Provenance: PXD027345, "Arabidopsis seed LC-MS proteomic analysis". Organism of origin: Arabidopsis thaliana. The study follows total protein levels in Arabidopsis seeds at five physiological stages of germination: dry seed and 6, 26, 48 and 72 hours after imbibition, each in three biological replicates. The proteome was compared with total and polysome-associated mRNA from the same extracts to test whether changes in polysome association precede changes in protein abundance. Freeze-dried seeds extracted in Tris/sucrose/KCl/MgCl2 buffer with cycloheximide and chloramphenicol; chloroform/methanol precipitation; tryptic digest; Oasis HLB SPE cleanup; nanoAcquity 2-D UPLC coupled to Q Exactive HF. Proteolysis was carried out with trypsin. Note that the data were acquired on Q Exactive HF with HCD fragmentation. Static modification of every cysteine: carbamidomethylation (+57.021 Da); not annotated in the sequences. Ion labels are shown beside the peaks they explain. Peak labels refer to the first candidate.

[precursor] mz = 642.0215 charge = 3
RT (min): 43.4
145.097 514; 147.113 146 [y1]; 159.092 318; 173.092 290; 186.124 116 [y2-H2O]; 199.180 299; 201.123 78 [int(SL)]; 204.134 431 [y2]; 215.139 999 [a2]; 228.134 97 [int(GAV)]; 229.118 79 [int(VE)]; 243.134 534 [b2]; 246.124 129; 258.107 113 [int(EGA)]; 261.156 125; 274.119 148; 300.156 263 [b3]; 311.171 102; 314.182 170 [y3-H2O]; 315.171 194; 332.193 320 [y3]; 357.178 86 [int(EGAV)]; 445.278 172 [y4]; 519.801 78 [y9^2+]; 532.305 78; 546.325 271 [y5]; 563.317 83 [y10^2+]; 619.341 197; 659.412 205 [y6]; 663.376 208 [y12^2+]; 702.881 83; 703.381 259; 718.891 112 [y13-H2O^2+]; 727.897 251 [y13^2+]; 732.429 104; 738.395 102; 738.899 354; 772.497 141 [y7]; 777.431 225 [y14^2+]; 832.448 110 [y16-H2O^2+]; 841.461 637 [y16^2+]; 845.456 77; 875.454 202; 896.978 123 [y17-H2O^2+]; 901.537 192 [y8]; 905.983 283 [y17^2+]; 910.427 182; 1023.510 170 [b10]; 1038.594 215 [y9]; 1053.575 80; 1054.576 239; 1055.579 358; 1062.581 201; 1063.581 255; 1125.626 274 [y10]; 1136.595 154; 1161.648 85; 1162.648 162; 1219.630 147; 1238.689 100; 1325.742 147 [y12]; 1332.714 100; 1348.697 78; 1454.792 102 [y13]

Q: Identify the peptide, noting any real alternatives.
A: IEGAVESLSHEILTIQGK
Probability: 0.99

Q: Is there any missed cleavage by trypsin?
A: Missed sites: 0.

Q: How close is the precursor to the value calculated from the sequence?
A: The m/z calculates to 642.0177, so the error is +5.9 ppm.